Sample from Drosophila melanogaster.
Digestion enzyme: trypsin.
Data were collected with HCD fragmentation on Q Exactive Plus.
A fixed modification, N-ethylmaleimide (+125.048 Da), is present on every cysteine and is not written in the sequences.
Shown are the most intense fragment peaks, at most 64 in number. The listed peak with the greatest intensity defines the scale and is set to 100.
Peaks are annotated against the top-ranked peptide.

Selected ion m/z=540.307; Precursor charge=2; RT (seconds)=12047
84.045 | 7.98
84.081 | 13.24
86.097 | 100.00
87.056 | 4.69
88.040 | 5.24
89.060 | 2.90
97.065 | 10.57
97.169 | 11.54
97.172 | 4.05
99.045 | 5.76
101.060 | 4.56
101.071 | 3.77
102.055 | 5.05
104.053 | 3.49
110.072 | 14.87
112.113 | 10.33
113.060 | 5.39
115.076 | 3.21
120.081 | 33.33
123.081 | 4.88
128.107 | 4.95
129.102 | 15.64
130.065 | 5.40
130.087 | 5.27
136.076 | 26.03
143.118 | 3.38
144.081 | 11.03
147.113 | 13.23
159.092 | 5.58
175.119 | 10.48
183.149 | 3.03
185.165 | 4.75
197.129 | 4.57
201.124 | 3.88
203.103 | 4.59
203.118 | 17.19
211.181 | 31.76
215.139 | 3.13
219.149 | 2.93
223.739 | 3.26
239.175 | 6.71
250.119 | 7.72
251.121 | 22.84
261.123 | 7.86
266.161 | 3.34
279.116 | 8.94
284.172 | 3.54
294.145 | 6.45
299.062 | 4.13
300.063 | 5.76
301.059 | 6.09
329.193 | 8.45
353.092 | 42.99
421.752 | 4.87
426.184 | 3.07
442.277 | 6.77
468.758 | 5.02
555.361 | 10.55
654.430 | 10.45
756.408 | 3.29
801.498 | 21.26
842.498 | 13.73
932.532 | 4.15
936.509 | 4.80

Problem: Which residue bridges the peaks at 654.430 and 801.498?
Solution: Here the gap is 147.068, a match for phenylalanine (F) with its residue mass of 147.068.

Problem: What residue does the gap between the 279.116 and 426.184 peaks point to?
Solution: Peak-to-peak difference 147.068; matches phenylalanine (F), residue mass 147.068.

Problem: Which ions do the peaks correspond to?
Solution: 175.119 y1; 329.193 y3; 442.277 y4; 555.361 y5; 654.430 y6; 801.498 y7; 932.532 y8; 279.116 b2; 426.184 b3; 251.121 a2; 86.097 imm. L/I; 104.053 imm. M; 120.081 imm. F

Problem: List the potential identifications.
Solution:
  FMFVLLGPR - almost certain, 99%

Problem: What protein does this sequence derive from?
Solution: Anion exchange protein (Ae2, Q9VT48), residues 553 to 561 (shared; other genes: 1).

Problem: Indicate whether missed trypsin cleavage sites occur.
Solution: Zero.

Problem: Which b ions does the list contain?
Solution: b2 and b3.